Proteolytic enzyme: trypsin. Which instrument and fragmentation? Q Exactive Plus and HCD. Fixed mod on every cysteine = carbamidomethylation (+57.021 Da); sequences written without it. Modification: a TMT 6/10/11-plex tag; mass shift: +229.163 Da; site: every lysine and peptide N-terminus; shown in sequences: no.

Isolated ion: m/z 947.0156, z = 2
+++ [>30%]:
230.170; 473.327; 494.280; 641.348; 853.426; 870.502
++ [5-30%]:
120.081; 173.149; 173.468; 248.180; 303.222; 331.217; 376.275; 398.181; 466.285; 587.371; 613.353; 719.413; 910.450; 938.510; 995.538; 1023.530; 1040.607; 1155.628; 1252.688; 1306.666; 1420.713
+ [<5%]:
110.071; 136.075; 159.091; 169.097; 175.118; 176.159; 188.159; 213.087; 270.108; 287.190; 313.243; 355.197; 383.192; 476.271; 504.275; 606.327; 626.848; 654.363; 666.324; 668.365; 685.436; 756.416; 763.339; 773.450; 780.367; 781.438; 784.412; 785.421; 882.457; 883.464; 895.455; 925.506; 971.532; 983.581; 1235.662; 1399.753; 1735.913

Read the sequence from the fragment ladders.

From precursor m/z 947.0156 and charge 2+, the neutral mass comes to 1892.017 Da.

We read the y series from the C-terminus, starting from water plus a proton (19.018):
y1 376.275: +357.257 = K(+229.16)
y2 473.327: +97.052 = P
y3 587.371: +114.044 = N
y4 773.450: +186.079 = W
y5 870.502: +97.052 = P
y6 983.581: +113.079 = L/I
y7 1040.607: +57.026 = G
y8 1155.628: +115.021 = possibly D
y9 1252.688: +97.060 = P
y10 1399.753: +147.065 = F
Delta mass, final y ion to intact peptide (MH+): 493.27 = a gap consistent with T + Y, after taking off the terminal +229.16

b ions: N-terminus first, starting mass one proton (1.007):
b1 331.217: +330.210 = T with the terminal +229.16
b2 494.280: +163.063 = Y
b3 641.348: +147.068 = F
b5 853.426: +212.078 = a gap consistent with D + P
b6 910.450: +57.024 = G
b7 1023.530: +113.080 = L/I
b9 1306.666: +283.136 = a gap consistent with P + W
b10 1420.713: +114.047 = N
How far from the last b ion to MH+ minus water? 454.30 = a gap consistent with K(+229.16) + P

Together the steps give TYFP[gap 115.021]GLPWNPK, with each open stretch written as its mass. Read L as L or I.

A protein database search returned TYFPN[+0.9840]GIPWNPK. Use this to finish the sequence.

The gap of 115.021 is N[+0.9840], calculated 115.027.
The whole peptide comes to 1892.024 Da, against 1892.017 measured.

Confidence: 99%
Ions assigned: imm F (120.081), imm Y (136.075), imm W (159.091), int PN[+0.9840] (213.087), tag ion (230.170), int PN[+0.9840]G (270.108), a1 (303.222), b1 (331.217), y1 (376.275), int PN[+0.9840]GI (383.192), int PWN (398.181), a2 (466.285), y2 (473.327), b2-H2O (476.271), b2 (494.280), y3 (587.371), a3 (613.353), y9++ (626.848), b3 (641.348), int PN[+0.9840]GIPW (666.324), y4-NH3 (756.416), y4 (773.450), b5 (853.426), y5 (870.502), a6 (882.457), a6 M+1 (883.464), b6 (910.450), precursor-NH3++ (938.510), y6 (983.581), a7 (995.538), b7 (1023.530), y7 (1040.607), y8 (1155.628), y9-NH3 (1235.662), y9 (1252.688), b9 (1306.666), y10 (1399.753), b10 (1420.713)